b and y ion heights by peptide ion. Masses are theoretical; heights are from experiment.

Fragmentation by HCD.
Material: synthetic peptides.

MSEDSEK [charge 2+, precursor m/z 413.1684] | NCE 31
147.113:0.150 [y1]
219.080:0.060 [b2]
276.155:0.070 [y2]
363.187:0.170 [y3]
478.214:0.210 [y4]
607.257:0.180 [y5]
694.289:1.000 [y6]

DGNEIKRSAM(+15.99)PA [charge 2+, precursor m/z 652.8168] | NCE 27
173.056:0.020 [b2]
187.108:0.620 [y2]
287.099:0.050 [b3]
334.143:0.070 [y3]
416.141:0.210 [b4]
445.250:0.050 [y8++]
486.249:0.020 [b9++]
509.771:0.060 [y9++]
529.225:0.080 [b5]
559.767:0.660 [b10++]
566.793:0.070 [y10++]
595.303:1.000 [y11++]
608.293:0.090 [b11++]
648.313:0.140 [y6]
776.408:0.160 [y7]
813.421:0.050 [b7]
889.492:0.100 [y8]
900.453:0.020 [b8]
971.490:0.090 [b9]
1118.526:0.350 [b10]

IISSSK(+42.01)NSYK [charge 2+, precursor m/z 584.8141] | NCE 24
147.113:0.030 [y1]
227.175:0.320 [b2]
314.207:0.060 [b3]
397.208:0.010 [y3]
471.730:0.160 [y8++]
511.251:0.020 [y4]
528.272:0.050 [y9++]
681.357:0.030 [y5]
768.389:0.080 [y6]
855.421:0.110 [y7]
942.453:1.000 [y8]
1055.537:0.060 [y9]

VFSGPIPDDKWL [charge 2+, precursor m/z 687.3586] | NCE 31
132.102:0.080 [y1]
247.144:0.390 [b2]
318.181:0.100 [y2]
334.176:0.090 [b3]
387.195:0.030 [y6++]
391.198:0.030 [b4]
446.276:0.080 [y3]
488.250:0.030 [b5]
492.263:0.030 [y8++]
520.774:0.020 [y9++]
561.303:0.090 [y4]
564.290:0.010 [y10++]
601.334:0.090 [b6]
621.811:0.010 [b11++]
637.824:0.020 [y11++]
676.330:0.020 [y5]
773.383:1.000 [y6]
886.467:0.030 [y7]
983.520:0.130 [y8]
1040.541:0.130 [y9]
1056.536:0.030 [b10]
1127.573:0.300 [y10]
1242.615:0.020 [b11]
1274.642:0.040 [y11]

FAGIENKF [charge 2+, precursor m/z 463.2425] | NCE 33
166.086:0.280 [y1]
219.113:1.000 [b2]
276.134:0.570 [b3]
294.181:0.640 [y2]
325.679:0.020 [y5++]
408.224:0.590 [y3]
537.267:0.440 [y4]
650.351:0.920 [y5]
707.372:0.960 [y6]
760.399:0.060 [b7]
778.409:0.620 [y7]

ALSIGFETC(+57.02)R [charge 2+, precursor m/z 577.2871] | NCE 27
175.119:0.010 [y1]
185.128:0.230 [b2]
272.160:0.190 [b3]
335.150:0.020 [y2]
385.169:0.010 [y6++]
385.245:0.010 [b4]
436.197:0.070 [y3]
441.711:0.050 [y7++]
442.266:0.010 [b5]
485.227:0.050 [y8++]
541.769:0.020 [y9++]
565.240:0.140 [y4]
712.308:0.200 [y5]
769.330:1.000 [y6]
882.414:0.180 [y7]
969.446:0.460 [y8]

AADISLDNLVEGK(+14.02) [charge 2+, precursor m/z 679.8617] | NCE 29
143.081:0.120 [b2]
218.150:0.110 [y2]
258.108:0.670 [b3]
347.193:0.110 [y3]
371.193:0.070 [b4]
446.261:0.080 [y4]
458.225:0.060 [b5]
494.769:0.020 [y9++]
551.311:0.020 [y10++]
559.345:0.040 [y5]
673.388:0.110 [y6]
788.415:0.360 [y7]
901.499:0.280 [y8]
913.463:0.010 [b9]
988.531:1.000 [y9]
1101.615:0.110 [y10]
1216.642:0.110 [y11]

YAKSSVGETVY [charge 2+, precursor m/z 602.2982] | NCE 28
182.081:0.785 [y1]
235.108:0.151 [b2]
281.150:0.516 [y2]
363.203:0.054 [b3]
382.197:0.065 [y3]
411.703:0.129 [b8++]
450.235:0.043 [b4]
462.227:0.527 [b9++]
511.240:0.011 [y4]
511.761:0.075 [b10++]
537.267:0.054 [b5]
568.261:0.011 [y5]
636.335:0.247 [b6]
667.330:0.011 [y6]
693.357:0.065 [b7]
822.399:0.398 [b8]
923.447:1.000 [b9]
969.489:0.140 [y9]
1022.515:0.312 [b10]
1040.526:0.043 [y10]

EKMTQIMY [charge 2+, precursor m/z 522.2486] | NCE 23
182.081:1.000 [y1]
313.122:0.440 [y2]
366.191:0.110 [b6++]
389.185:0.040 [b3]
426.206:0.070 [y3]
431.712:0.060 [b7++]
490.233:0.050 [b4]
618.292:0.160 [b5]
731.376:0.590 [b6]
862.416:0.410 [b7]

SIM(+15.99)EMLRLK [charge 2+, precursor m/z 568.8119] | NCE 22
147.113:0.110 [y1]
201.123:0.180 [b2]
260.197:0.080 [y2]
348.159:0.120 [b3]
416.298:0.120 [y3]
439.217:0.070 [b7++]
468.754:1.000 [y7++]
477.201:0.090 [b4]
495.759:0.020 [b8++]
525.296:0.080 [y8++]
529.382:0.140 [y4]
608.242:0.040 [b5]
660.423:0.120 [y5]
721.326:0.020 [b6]
789.465:0.220 [y6]
877.427:0.090 [b7]
936.501:0.320 [y7]
990.511:0.140 [b8]

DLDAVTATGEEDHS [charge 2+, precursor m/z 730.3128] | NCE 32
229.118:0.430 [b2]
243.109:0.220 [y2]
344.145:1.000 [b3]
358.136:0.130 [y3]
415.182:0.640 [b4]
487.178:0.120 [y4]
514.251:0.080 [b5]
615.298:0.040 [b6]
616.221:0.030 [y5]
673.242:0.270 [y6]
774.290:0.350 [y7]
845.327:0.300 [y8]
946.375:0.920 [y9]
1045.443:0.230 [y10]
1116.480:0.090 [y11]
1231.507:0.100 [y12]

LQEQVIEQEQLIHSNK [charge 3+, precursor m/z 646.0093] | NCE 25
242.150:0.250 [b2]
348.188:0.040 [y3]
371.193:0.040 [b3]
485.247:0.080 [y4]
548.791:0.010 [y9++]
598.320:0.080 [b5]
613.312:0.050 [y10++]
669.854:0.190 [y11++]
711.404:0.040 [b6]
719.388:0.170 [y12++]
783.418:0.150 [y13++]
840.446:0.010 [b7]
847.939:1.000 [y14++]
911.968:0.110 [y15++]
968.505:0.030 [b8]
1096.575:0.020 [y9]
1225.606:0.050 [b10]
1338.701:0.030 [y11]

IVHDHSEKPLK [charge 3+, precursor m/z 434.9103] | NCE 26
147.113:0.080 [y1]
213.160:0.120 [b2]
260.197:0.010 [y2]
301.656:0.040 [b5++]
345.172:0.020 [b6++]
350.219:0.030 [b3]
351.213:0.040 [y6++]
357.250:0.090 [y3]
419.743:0.070 [y7++]
465.246:0.040 [b4]
473.741:0.020 [b8++]
477.256:0.100 [y8++]
485.345:0.040 [y4]
522.267:0.030 [b9++]
545.786:1.000 [y9++]
578.809:0.050 [b10++]
595.320:0.440 [y10++]
602.305:0.020 [b5]
614.387:0.020 [y5]
701.419:0.060 [y6]
818.379:0.010 [b7]
838.478:0.080 [y7]
946.474:0.010 [b8]
953.505:0.050 [y8]